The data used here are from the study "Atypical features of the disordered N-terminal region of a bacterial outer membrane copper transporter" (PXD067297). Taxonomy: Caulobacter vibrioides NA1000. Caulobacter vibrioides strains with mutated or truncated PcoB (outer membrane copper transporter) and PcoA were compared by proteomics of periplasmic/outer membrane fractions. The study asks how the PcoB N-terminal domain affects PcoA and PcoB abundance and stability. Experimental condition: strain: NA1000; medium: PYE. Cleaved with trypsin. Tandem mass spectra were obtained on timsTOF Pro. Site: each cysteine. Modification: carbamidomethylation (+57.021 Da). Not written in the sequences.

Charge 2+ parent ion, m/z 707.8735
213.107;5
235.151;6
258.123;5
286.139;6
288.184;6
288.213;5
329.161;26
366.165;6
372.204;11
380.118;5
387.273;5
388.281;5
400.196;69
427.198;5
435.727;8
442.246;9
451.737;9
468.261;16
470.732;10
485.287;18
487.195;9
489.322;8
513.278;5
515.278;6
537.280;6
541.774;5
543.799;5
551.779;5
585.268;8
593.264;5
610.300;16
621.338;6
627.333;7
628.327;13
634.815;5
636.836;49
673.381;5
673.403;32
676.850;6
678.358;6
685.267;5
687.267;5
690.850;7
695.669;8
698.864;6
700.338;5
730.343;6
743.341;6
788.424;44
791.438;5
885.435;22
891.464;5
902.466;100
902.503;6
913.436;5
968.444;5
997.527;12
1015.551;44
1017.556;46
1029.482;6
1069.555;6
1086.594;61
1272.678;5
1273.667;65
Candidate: AAWALNDNATVLR - 99%
Mods: none
Molecular formula: C62H99N19O19
Intensity explained: 62%
Bonds covered: 7 of 12
From protein: Vitamin B12 receptor (CCNA_01826, A0A0H3C7I0)
Cleavage: one end was not made by the enzyme
Order not fixed by the main ion series: N8-T10, V11-R13
Peak assignments:
213.107;5 unknown
235.151;6 unknown
258.123;5 AW internal
286.139;6 unknown
288.184;6 unknown
288.213;5 unknown
329.161;26 b3
366.165;6 unknown
372.204;11 a4
380.118;5 unknown
387.273;5 y3
388.281;5 unknown
400.196;69 b4
427.198;5 unknown
435.727;8 unknown
442.246;9 AWAL internal
451.737;9 y8^2
468.261;16 unknown
470.732;10 unknown
485.287;18 a5
487.195;9 unknown
489.322;8 unknown
513.278;5 b5
515.278;6 unknown
537.280;6 unknown
541.774;5 unknown
543.799;5 y10^2
551.779;5 unknown
585.268;8 unknown
593.264;5 unknown
610.300;16 b6-NH3
621.338;6 unknown
627.333;7 b6
628.327;13 y11-NH3^2
634.815;5 unknown
636.836;49 y11^2
673.381;5 unknown
673.403;32 y6
676.850;6 unknown
678.358;6 unknown
685.267;5 unknown
687.267;5 unknown
690.850;7 unknown
695.669;8 unknown
698.864;6 precursor-H2O^2
700.338;5 unknown
730.343;6 unknown
743.341;6 unknown
788.424;44 y7
791.438;5 unknown
885.435;22 y8-NH3
891.464;5 unknown
902.466;100 y8
902.503;6 unknown
913.436;5 unknown
968.444;5 unknown
997.527;12 y9-H2O
1015.551;44 y9
1017.556;46 unknown
1029.482;6 unknown
1069.555;6 y10-NH3
1086.594;61 y10
1272.678;5 y11
1273.667;65 unknown